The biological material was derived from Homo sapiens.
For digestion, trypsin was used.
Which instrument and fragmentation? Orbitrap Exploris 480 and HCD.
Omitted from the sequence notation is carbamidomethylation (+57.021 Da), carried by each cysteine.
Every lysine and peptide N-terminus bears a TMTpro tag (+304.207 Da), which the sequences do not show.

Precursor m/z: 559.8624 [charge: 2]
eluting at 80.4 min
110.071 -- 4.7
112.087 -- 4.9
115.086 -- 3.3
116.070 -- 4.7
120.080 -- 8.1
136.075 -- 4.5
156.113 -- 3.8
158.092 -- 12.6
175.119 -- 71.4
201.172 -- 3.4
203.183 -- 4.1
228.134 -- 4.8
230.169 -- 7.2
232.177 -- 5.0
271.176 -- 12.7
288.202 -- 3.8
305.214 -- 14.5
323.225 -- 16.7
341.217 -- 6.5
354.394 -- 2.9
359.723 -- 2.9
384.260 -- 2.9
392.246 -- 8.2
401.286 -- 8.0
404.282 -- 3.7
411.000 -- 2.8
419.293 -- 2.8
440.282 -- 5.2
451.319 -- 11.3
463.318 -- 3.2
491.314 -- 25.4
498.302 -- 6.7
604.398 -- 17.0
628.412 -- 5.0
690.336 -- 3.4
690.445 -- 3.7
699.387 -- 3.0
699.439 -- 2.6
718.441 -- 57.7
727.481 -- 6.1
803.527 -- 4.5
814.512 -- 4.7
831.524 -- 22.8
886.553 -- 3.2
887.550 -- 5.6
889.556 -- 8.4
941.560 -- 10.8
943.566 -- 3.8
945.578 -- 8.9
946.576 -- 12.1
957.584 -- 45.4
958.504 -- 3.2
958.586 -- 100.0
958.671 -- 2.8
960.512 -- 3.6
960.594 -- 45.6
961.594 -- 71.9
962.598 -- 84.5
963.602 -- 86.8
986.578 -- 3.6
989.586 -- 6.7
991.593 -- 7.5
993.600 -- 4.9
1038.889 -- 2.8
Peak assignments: y1 +R (175.119), y2 +L (288.202), y3 +L (401.286), y5 +IN (628.412), y6 +V (727.481), b1 +S (392.246), b2 +V (491.314), b3 +I (604.398), b4 +N (718.441), b5 +L (831.524), y1-NH3 (158.092), y2-NH3 (271.176), y3-NH3 (384.260), y4-NH3 (498.302), a2 (463.318), a4 (690.445), a5 (803.527), int. INL (341.217), imm(R-NH3) (112.087), intact tag (305.214)
Potential peptides:
1. SVINLLR (confidence 0.99)
Mods: only the fixed ones; Calculated mass: 1117.7144 Da; Backbone bonds with an ion: 6 of 6; Measured neutral mass: 1117.710 Da